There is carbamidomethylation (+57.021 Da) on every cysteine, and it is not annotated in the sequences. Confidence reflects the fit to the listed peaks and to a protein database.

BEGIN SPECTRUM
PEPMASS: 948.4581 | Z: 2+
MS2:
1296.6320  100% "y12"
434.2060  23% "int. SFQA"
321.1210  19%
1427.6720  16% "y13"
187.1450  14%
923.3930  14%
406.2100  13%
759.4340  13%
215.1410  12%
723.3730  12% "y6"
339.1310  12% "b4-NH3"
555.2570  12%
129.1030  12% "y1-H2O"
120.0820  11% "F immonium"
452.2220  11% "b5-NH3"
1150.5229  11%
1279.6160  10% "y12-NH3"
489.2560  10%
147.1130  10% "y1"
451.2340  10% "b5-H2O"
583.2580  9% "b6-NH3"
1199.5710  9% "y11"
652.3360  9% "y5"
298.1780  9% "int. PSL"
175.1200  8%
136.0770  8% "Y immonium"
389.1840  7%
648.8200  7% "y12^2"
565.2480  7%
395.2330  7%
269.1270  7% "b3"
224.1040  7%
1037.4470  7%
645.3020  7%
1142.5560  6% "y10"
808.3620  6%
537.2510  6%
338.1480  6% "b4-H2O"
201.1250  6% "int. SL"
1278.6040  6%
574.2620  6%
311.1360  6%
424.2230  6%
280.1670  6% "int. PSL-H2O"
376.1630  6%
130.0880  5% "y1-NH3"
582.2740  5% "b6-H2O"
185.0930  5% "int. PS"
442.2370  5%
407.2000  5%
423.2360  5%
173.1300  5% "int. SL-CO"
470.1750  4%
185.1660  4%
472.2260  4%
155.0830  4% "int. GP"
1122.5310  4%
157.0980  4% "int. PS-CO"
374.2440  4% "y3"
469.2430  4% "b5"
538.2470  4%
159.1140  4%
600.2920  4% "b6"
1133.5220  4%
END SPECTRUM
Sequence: NGPSLMPGGSFQAYDNIK (prob. 99%)
Molecular formula: C83H126N22O27S
Calculated monoisotopic mass: 1894.8883 Da
Observed mass: 1894.902 Da

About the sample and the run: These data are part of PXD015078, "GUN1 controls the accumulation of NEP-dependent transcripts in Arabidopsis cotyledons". The sample material stems from Arabidopsis thaliana. Protease for the digest: trypsin. Mass spectrometer: Q Exactive.